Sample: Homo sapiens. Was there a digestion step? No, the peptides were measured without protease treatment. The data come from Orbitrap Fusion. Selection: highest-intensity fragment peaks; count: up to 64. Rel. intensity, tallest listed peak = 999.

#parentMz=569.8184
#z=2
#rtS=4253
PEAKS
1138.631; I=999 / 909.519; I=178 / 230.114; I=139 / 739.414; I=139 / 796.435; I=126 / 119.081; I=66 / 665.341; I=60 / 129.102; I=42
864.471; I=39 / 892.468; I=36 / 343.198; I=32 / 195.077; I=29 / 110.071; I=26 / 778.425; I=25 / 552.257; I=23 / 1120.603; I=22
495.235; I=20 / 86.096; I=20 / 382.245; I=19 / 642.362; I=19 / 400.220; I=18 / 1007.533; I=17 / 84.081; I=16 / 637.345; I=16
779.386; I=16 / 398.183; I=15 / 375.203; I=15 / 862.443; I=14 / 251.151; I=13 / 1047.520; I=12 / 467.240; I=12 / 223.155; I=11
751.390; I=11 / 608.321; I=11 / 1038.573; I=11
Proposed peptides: {"TQLGPPYHIL": "99%"}
Chemical formula: C54H83N13O14 | Precursor error: +3.5 ppm | Intensity explained: 78% | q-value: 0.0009
Interpreted peaks: L/I immonium = 86.096; H immonium = 110.071; b2 = 230.114; b3 = 343.198; y3 = 382.245; int(PYH) = 398.183; b4 = 400.220; int(PPYH) = 495.235; int(PPYHI) = 608.321; y5 = 642.362; y6 = 739.414; y7 = 796.435; y8 = 909.519; b9 = 1007.533; precursor = 1138.631